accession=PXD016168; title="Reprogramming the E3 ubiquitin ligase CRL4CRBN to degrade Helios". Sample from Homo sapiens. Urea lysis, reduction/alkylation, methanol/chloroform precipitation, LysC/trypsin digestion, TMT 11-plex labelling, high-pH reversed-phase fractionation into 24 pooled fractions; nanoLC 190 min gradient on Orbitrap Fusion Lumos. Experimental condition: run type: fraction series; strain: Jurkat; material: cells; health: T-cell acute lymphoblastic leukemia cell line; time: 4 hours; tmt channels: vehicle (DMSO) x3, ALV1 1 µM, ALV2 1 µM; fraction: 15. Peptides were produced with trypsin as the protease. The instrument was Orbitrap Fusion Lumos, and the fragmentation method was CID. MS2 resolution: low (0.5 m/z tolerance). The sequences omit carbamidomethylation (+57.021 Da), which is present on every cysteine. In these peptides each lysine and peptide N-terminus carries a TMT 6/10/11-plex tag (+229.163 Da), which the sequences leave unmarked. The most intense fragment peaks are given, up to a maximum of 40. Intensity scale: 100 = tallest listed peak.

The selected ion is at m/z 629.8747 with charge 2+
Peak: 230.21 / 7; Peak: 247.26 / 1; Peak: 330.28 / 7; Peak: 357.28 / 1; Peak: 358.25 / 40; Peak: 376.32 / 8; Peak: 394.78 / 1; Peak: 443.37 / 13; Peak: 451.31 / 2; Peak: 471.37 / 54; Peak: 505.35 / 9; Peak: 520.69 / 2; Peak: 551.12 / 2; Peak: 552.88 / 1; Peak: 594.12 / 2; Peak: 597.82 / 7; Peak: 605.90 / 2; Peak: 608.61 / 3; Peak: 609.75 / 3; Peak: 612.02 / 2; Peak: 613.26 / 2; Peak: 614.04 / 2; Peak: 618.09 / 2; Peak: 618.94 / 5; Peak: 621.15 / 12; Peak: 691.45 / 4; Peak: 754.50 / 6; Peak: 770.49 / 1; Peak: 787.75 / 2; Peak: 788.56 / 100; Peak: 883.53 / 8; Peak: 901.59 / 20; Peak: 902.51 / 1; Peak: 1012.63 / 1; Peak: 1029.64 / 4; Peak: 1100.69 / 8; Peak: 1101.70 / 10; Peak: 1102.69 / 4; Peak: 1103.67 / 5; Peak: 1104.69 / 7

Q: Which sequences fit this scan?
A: QIPGEEK
Est. probability: 95%
Could also be: none found

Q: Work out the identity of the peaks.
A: 330.28 (a1), 358.25 (b1), 376.32 (y1), 443.37 (a2), 471.37 (b2), 505.35 (y2), 621.15 (p-H2O++), 691.45 (y4), 754.50 (b5), 770.49 (y5-H2O), 788.56 (y5), 901.59 (y6), 902.51 (y6 iso1)